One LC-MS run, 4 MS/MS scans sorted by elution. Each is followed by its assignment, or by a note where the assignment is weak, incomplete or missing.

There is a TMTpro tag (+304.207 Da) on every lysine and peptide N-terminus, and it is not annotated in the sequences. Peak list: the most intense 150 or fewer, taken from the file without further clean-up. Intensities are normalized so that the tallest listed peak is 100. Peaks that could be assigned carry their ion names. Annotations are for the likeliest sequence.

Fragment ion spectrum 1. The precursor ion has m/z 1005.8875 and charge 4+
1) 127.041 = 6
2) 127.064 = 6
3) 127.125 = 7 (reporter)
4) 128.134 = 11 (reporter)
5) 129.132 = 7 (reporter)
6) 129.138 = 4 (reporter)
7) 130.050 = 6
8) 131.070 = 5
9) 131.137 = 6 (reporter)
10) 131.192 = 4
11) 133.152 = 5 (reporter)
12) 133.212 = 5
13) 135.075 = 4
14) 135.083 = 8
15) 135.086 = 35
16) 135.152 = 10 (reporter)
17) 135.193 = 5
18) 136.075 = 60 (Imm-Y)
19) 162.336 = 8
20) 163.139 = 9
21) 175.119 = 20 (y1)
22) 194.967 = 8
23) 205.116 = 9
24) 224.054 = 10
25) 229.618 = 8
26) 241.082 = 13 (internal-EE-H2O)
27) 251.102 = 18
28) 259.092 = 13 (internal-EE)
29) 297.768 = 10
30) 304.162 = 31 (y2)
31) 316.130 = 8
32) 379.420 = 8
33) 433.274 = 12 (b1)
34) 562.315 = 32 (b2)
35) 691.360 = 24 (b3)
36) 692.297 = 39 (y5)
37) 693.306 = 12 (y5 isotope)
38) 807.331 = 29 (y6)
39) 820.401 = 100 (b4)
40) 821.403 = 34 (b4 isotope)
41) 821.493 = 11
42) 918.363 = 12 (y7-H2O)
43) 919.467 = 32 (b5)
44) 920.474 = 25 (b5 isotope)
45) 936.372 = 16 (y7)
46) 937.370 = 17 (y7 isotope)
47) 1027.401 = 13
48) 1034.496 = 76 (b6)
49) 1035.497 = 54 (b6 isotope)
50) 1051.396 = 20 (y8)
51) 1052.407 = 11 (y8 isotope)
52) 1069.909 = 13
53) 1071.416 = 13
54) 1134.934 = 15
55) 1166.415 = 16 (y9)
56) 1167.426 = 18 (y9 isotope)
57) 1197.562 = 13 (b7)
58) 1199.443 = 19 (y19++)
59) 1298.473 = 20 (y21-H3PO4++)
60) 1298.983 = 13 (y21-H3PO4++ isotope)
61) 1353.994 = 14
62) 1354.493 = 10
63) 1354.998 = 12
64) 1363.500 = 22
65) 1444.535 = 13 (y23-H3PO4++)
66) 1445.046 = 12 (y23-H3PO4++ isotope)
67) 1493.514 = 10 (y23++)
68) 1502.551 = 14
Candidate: QEEEVDYES[+79.9663]EEEEEREGEEN[+0.9840]DDEDMQEER picked at isotope +1 (prob. 0.80); else QEEEVDYES[+79.9663]EEEEEREGEENDDEDMQEER picked at isotope +2 (prob. 0.10)
The 1 Da shift has two readings: isotope or deamidation.
Neutral mass: 4019.521 Da (M+1 peak)

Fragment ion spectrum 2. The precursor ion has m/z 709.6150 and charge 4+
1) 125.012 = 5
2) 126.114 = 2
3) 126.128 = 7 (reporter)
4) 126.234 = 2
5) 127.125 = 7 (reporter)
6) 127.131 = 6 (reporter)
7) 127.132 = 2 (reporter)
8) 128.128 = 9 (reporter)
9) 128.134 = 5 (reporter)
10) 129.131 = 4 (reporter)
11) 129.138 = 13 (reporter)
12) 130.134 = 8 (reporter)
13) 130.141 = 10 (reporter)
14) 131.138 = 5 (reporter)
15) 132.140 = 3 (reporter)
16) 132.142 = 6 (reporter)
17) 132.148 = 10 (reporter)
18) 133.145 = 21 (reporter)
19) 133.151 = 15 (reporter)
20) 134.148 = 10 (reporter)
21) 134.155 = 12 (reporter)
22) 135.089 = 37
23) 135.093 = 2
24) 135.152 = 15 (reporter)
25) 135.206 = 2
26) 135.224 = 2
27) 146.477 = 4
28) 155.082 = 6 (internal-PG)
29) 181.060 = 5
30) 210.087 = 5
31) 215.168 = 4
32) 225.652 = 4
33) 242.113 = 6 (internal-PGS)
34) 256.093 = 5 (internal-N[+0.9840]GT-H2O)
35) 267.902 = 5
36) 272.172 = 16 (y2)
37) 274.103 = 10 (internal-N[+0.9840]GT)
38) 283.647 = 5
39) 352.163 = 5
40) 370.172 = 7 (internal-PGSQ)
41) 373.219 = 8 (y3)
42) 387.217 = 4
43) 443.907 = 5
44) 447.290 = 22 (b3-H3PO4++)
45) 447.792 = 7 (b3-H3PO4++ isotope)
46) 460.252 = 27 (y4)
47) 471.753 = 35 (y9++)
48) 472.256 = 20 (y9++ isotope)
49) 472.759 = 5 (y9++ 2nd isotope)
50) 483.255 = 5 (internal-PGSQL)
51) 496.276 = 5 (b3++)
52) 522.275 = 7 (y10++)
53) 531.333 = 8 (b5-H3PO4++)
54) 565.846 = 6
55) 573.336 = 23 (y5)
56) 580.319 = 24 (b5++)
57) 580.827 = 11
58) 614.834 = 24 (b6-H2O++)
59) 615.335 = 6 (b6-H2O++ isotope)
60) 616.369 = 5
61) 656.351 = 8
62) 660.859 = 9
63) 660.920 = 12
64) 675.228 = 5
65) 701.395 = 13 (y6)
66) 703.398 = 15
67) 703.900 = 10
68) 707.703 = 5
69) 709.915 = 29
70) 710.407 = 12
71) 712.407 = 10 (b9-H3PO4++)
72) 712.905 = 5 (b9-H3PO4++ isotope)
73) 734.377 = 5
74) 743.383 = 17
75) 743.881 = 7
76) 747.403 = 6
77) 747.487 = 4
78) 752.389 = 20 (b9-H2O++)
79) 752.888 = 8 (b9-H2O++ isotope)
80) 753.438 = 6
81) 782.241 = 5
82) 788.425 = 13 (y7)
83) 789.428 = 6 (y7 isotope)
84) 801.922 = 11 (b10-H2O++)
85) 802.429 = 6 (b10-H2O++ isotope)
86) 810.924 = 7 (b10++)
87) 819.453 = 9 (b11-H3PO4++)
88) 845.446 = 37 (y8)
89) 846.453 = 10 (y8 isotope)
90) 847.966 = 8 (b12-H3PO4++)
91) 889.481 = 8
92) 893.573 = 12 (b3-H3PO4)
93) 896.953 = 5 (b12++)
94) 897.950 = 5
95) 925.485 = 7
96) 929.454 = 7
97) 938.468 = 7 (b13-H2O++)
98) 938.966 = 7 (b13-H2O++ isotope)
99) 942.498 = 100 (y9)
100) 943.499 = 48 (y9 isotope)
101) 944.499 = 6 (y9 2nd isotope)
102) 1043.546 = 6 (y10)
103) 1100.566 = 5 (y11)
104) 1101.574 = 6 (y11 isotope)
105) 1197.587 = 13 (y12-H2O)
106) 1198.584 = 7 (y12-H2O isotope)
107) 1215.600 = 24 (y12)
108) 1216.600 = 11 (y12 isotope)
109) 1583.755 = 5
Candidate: S[+79.9663]KSPASTSSVN[+0.9840]GTPGSQLSTPR (prob. 0.90)
Chemical formula: C103[13C]14H198N29[15N]4O45P; Mass error: +0.0 ppm; Share of listed intensity explained: 74%; Neutral mass: 2834.431 Da

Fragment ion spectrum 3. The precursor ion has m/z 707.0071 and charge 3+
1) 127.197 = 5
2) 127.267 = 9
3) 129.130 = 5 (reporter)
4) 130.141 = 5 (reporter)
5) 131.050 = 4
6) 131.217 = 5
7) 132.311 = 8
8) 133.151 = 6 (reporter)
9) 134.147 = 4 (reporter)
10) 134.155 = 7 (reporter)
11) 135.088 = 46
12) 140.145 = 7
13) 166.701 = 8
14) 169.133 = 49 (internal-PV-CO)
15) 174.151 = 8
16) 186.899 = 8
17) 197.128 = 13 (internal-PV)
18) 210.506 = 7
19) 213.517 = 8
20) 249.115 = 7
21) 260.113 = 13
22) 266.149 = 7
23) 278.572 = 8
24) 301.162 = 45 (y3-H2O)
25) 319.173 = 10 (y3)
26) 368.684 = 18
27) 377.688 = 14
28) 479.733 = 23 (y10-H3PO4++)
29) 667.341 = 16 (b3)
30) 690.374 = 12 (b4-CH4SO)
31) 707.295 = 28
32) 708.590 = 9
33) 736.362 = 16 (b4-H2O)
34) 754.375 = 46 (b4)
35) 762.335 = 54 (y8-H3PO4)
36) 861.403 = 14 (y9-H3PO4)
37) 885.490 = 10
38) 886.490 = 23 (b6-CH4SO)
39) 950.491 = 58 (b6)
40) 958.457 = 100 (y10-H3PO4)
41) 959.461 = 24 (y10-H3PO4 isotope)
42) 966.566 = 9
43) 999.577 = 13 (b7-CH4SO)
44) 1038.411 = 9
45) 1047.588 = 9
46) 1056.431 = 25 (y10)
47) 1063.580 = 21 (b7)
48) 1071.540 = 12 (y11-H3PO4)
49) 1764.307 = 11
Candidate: M[+15.9949]TNSPVLPVGS[+79.9663]TTN[+0.9840]GSR (prob. 0.70)
Neutral mass: 2117.999 Da

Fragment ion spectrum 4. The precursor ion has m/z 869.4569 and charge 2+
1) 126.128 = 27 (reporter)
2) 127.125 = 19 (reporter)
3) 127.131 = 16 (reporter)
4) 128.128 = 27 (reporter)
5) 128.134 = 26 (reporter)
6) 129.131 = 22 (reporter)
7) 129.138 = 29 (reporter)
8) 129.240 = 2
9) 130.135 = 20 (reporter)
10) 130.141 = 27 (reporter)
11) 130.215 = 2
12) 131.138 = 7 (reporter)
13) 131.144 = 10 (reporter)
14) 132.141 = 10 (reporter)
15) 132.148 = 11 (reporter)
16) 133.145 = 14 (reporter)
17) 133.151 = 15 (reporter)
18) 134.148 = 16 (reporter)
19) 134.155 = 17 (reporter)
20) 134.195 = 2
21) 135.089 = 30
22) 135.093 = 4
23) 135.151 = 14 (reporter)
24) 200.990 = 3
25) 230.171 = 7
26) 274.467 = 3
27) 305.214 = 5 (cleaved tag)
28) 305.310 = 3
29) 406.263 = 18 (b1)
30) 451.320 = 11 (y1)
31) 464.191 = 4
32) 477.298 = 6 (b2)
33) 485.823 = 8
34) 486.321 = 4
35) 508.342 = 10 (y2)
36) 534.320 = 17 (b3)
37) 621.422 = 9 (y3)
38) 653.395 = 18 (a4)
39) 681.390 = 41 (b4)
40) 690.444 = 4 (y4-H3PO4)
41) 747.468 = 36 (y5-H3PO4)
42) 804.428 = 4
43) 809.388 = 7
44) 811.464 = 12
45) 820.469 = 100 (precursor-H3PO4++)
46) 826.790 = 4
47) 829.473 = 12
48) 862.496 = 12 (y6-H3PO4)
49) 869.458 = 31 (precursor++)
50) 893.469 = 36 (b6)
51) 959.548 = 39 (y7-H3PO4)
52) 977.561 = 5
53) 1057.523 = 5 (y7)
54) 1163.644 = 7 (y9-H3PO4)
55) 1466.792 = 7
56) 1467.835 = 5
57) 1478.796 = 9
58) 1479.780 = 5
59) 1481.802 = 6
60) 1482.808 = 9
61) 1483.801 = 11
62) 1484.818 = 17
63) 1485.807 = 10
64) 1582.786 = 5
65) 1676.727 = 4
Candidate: TAGFPN[+0.9840]GS[+79.9663]LGK (prob. 0.90)
Chemical formula: C62[13C]14H123N14[15N]4O25P; Mass error: -0.2 ppm; Share of listed intensity explained: 78%; Neutral mass: 1736.899 Da

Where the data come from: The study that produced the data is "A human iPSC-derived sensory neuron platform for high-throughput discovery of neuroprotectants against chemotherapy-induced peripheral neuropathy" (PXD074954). Taxonomy: Homo sapiens. Sample details: run type: fraction series; extract: Fe-NTA phosphopeptide enrichment; fraction: 1. Protease for the digest: trypsin. Instrument: Orbitrap Ascend, HCD.